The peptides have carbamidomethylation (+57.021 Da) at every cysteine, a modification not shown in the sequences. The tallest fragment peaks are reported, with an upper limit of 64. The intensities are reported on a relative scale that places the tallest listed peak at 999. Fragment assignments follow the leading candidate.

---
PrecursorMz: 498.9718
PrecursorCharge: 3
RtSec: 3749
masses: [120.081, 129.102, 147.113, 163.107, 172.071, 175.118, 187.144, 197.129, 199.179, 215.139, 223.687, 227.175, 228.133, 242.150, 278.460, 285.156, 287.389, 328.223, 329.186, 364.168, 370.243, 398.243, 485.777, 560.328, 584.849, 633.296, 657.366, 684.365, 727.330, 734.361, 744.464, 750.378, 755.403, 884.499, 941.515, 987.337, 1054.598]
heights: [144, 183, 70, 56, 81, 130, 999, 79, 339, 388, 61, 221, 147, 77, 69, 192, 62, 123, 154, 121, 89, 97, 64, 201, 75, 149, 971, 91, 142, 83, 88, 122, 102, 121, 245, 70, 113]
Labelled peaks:
172.071  int. GN
175.118  y1
187.144  a2
197.129  b2-H2O
199.179  int. II-CO
215.139  b2
227.175  int. II
228.133  int. NI
285.156  int. LGN
328.223  b3
329.186  y6^2
657.366  y6
884.499  y8
941.515  y9
1054.598  y10
Possible sequences:
  TIILLGNIPGEAKR (high)
PTMs: none
Elemental formula: C67H119N19O19
Monoisotopic mass: 1493.8930 Da
Precursor mass error: +0.4 ppm
Residues whose order the peaks leave open: T1-I2, N7-I8, P9-K13

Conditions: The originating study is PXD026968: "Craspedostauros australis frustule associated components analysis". Sample species: Craspedostauros australis. Proteomic characterization of frustule associated components (FACs) from the fouling diatom Craspedostauros australis, to identify the polypeptide (caFAP1) that forms the cell wall coating. Anion-exchange purified FACs were analysed as gel bands, and the whole urea/DTT cell wall extract was analysed in gel pieces. Sample details: material: frustule (cell wall) extract. enzyme=trypsin. The spectra were recorded on Q Exactive HF.